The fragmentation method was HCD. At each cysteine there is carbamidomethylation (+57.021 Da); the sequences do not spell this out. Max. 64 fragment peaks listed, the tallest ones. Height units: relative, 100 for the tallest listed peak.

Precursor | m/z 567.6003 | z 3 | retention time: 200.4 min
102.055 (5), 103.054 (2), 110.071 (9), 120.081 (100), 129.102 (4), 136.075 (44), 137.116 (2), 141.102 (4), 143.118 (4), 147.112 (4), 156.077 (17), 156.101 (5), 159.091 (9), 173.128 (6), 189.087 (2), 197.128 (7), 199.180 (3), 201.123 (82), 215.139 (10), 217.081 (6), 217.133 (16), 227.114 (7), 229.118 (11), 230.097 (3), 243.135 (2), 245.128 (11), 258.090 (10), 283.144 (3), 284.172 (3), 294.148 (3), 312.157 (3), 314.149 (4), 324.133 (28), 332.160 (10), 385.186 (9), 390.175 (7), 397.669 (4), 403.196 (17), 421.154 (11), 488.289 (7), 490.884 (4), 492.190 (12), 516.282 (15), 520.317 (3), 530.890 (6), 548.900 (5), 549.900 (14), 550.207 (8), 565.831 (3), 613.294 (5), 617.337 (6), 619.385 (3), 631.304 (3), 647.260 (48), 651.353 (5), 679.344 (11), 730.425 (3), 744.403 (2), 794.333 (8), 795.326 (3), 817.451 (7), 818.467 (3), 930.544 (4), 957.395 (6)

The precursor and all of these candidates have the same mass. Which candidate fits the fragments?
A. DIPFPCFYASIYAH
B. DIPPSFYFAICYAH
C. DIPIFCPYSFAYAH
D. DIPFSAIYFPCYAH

D. Matching the b and y ions to the spectrum gives 4 for A, 5 for B, 4 for C and 12 for D.

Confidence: 99%
Peak annotations: y1 = 156.077 | y2 = 227.114 | y3 = 390.175 | y4 = 550.207 | y5 = 647.260 | y5++ = 324.133 | y6 = 794.333 | y6++ = 397.669 | y7 = 957.395 | b2 = 229.118 | b6 = 631.304 | b7 = 744.403 | b6-H2O = 613.294 | a2 = 201.123 | internal PF-CO = 217.133 | internal PC-CO = 230.097 | internal PF = 245.128 | internal PC = 258.090 | internal PFS-H2O = 314.149 | internal PFS = 332.160 | internal PFSA = 403.196 | internal PCY = 421.154 | internal PCYA = 492.190 | internal PFSAI = 516.282 | internal PFSAIY = 679.344 | Imm-H = 110.071 | Imm-F = 120.081 | Imm-Y = 136.075